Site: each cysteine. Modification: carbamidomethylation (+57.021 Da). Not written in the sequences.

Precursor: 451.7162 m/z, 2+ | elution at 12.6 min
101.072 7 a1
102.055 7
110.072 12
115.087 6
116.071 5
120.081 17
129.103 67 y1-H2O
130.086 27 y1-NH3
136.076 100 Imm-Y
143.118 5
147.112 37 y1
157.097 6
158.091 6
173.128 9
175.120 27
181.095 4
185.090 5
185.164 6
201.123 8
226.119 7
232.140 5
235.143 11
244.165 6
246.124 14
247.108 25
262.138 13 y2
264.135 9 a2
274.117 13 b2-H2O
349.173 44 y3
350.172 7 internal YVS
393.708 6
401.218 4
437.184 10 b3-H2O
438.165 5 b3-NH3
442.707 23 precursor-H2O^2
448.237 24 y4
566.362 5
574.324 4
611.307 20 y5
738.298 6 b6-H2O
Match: QYYVSDK (confidence 99%)
Formula: C41H59N9O14
Calculated mass: 901.4181 Da
Precursor mass error: -0.3 ppm
Share of listed intensity explained: 66%
Bonds covered: 5 of 6
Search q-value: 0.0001
Order not fixed by the main ion series: Q1-Y2

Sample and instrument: The specimen is from Arabidopsis thaliana. Sample conditions: strain: Col-0; material: seedling nuclei; time: 15-day-old seedlings; medium: MS medium with 1% sucrose; extract: nuclear protein extract. enzyme=trypsin. Instrument | Q Exactive Plus.